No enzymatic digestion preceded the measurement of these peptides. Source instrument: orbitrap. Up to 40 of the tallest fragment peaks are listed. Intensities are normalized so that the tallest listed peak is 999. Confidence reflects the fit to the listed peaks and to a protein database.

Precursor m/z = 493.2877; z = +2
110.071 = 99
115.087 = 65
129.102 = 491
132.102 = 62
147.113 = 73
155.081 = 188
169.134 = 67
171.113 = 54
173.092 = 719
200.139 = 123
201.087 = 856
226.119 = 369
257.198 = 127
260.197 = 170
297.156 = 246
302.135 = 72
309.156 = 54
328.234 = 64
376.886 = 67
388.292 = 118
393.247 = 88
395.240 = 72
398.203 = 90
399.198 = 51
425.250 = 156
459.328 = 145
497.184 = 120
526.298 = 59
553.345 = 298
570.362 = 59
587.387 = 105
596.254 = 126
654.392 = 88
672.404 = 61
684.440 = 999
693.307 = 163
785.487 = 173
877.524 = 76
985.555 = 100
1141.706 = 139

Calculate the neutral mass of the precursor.
984.561 Da, the result of (m/z minus 1.00728) times 2.

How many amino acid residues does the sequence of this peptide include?
It contains 9 residues.

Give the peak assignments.
y(1) = 132.102 | y(2) = 260.197 | y(3) = 388.292 | y(4) = 459.328 | y(5) = 587.387 | y(6) = 684.440 | y(7) = 785.487 | y(7)(2+) = 393.247 | b(2) = 201.087 | b(3) = 302.135 | y(5)-NH3 = 570.362 | a(2) = 173.092 | AK internal = 200.139 | PQ internal = 226.119 | KK internal = 257.198 | PQA internal = 297.156 | AKK internal = 328.234 | TPQA internal = 398.203 | PQAK internal = 425.250 | PQAKK internal = 553.345

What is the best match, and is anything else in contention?
* AETPQAKKI (0.99)

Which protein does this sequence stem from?
Nucleolar and coiled-body phosphoprotein 1 (NOLC1, Q14978), residues 595 to 603.